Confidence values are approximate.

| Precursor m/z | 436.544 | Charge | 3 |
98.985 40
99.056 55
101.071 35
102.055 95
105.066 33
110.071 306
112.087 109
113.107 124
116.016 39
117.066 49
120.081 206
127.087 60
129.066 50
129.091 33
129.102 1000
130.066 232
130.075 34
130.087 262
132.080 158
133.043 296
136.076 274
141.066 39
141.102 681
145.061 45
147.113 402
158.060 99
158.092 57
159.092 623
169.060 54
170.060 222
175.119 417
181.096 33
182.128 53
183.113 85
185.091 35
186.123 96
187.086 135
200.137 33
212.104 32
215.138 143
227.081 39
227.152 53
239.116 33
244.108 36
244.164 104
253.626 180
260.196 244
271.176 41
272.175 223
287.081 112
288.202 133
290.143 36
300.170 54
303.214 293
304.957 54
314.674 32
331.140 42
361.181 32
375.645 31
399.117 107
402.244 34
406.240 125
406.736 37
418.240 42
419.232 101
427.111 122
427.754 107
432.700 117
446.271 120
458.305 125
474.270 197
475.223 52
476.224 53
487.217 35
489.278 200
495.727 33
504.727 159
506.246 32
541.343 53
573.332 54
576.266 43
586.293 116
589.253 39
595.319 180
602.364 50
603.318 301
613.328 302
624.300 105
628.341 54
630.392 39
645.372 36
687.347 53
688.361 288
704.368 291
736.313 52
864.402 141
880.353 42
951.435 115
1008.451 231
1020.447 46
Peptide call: no peptide assigned
Neutral mass: 1306.610 Da

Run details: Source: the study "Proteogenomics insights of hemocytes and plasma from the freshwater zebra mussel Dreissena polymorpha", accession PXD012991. Organism: Dreissena polymorpha. The proteins underwent trypsin digestion. The data come from Q Exactive.